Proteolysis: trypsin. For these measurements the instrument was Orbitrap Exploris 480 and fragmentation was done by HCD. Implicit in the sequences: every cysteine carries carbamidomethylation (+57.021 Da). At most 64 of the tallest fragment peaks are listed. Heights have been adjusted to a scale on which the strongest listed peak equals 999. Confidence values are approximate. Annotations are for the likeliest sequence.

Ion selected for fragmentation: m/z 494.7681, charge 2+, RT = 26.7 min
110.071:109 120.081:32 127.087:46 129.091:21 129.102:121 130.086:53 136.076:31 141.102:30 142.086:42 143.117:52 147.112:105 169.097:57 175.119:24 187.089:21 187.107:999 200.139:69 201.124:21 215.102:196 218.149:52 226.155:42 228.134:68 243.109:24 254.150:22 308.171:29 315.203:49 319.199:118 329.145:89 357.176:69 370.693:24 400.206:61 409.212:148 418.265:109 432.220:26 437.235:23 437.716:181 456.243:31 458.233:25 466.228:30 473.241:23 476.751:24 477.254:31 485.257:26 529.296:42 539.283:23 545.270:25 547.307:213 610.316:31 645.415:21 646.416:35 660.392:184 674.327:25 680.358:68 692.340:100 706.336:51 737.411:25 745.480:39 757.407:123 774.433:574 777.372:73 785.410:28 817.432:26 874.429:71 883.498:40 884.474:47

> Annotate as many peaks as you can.
147.11: y1 +K
218.15: y2 +A
319.20: y3 +T
418.27: y4 +V
547.31: y5 +E
660.39: y6 +L
774.43: y7 +N
215.10: b2 +DV
329.15: b3 +N
129.10: y1-H2O
130.09: y1-NH3
200.14: y2-H2O
201.12: y2-NH3
529.30: y5-H2O
757.41: y7-NH3
187.11: a2
228.13: int(NL)
357.18: int(NLE)
456.24: int(VNLE)

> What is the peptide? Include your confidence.
DVNLEVTAK
Certainty: 99%
Other contenders: none

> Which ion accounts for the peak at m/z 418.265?
The peak at m/z 418.265 belongs to y4, i.e. the last 4 residues (VTAK), charge 1+.

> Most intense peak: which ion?
m/z: 187.107 | Ion: a2 | Description: the first 2 residues (DV), charge 1+, minus CO

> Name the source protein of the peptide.
N-myc-interactor (NMI, Q13287), residues 130 to 138.